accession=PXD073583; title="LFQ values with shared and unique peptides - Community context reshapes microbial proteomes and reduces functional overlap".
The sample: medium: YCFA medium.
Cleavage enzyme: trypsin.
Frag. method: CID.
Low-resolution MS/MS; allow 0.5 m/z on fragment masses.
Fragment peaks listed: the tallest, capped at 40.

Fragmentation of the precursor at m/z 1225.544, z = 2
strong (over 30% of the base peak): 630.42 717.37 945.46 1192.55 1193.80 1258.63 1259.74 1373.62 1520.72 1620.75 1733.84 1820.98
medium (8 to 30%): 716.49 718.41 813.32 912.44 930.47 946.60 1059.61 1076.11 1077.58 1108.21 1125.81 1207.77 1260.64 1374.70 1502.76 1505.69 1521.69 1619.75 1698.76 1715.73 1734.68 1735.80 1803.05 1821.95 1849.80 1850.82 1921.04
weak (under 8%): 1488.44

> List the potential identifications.
TVVETADDVM[Oxidation]DPSEDISPEDAAK
Confidence in the match: very strong
Competing matches: -

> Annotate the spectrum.
1258.63 (y12), 1520.72 (y14), 1373.62 (y13), 717.37 (y7), 1192.55 (b11), 630.42 (y6), 1820.98 (b17), 1733.84 (b16), 1259.74 (y12 M+1), 945.46 (y9), 1620.75 (b15), 1521.69 (y14 M+1), 1734.68 (b16 M+1), 1076.11 (y20^2), 1821.95 (b17 M+1), 1849.80 (y17), 1125.81 (y21^2), 1374.70 (y13 M+1), 718.41 (y7 M+1), 912.44 (b9-H2O), 1619.75 (y15), 1715.73 (b16-H2O), 930.47 (b9), 1059.61 (b10-H2O), 1505.69 (b14), 1077.58 (b10), 946.60 (y9 M+1), 1921.04 (y18), 813.32 (b8-H2O), 1850.82 (y17 M+1), 1502.76 (y14-H2O), 716.49 (b7)

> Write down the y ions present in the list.
y6, y7, y9, y12, y13, y14, y15, y17, y18, y20 and y21.

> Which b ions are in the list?
b7, b9, b10, b11, b14, b15, b16 and b17.